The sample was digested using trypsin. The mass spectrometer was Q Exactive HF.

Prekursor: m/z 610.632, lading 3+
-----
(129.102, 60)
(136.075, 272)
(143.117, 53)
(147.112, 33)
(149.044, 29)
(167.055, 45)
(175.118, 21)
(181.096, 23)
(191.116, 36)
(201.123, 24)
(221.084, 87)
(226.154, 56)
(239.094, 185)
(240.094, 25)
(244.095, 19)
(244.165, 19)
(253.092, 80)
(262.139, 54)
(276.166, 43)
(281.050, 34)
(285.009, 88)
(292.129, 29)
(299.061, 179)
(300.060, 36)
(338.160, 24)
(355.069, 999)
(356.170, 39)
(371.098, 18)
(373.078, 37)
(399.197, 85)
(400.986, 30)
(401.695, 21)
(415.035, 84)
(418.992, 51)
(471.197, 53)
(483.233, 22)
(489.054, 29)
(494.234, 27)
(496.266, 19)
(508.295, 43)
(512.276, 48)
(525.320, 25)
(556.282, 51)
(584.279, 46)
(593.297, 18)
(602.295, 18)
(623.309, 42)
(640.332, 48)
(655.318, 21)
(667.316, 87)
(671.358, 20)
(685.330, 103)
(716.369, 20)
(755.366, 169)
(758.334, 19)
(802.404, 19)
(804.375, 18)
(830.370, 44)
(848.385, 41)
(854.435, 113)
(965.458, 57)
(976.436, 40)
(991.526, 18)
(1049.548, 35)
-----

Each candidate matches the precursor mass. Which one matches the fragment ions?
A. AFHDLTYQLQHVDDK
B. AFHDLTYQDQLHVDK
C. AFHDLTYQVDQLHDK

C
The b and y ions that match come to 9 for A, 9 for B and 13 for C.

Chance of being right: 99%
Fragment assignments: {"129.102": "y_1-18", "136.075": "imm(Y)", "147.112": "y_1", "191.116": "a_2", "262.139": "y_2", "338.160": "b_3-18", "356.170": "b_3", "399.197": "y_3", "471.197": "b_4", "483.233": "y_8-17^2", "494.234": "internal DQLH", "512.276": "y_4", "556.282": "a_5", "584.279": "b_5", "623.309": "y_5-17", "640.332": "y_5", "667.316": "b_6-18", "685.330": "b_6", "755.366": "y_6", "830.370": "b_7-18", "848.385": "b_7", "854.435": "y_7", "965.458": "y_8-17", "976.436": "b_8"}